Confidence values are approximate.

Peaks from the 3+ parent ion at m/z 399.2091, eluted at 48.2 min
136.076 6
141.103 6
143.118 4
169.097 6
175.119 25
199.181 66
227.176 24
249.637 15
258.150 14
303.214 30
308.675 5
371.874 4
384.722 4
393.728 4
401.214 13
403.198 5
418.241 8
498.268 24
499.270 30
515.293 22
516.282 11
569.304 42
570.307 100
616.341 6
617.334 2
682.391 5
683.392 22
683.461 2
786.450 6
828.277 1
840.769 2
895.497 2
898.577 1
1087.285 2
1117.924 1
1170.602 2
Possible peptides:
#1 M(+15.99)YVGLTPDKR (confidence 0.99)
Mods: oxidation on M1
Formula: C52H86N14O16S
Error: -1.0 ppm
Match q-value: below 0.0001
Neutral mass: 1194.605 Da
Fragment annotation:
303.214,y2
175.119,y1
498.268,y4-NH3
515.293,y4
249.637,y4-NH3++
258.150,y4++
401.214,y3-NH3
516.282,y9-NH3++
418.241,y3
136.076,imm Y
616.341,y5
786.450,y7
403.198,b4-CH4SO
308.675,y5++
393.728,y7++
384.722,y7-H2O++
617.334,b6-CH4SO

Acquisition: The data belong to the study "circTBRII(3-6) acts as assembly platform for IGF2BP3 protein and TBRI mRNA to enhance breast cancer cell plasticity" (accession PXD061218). The sample under study is from Homo sapiens. Experimental condition: strain: MDA-MB-231; material: cell lysate; extract: RNA pull-down with biotinylated antisense probe, on-bead tryptic digest. Protease for the digest: trypsin. Run on Orbitrap Exploris 480, fragmented with HCD.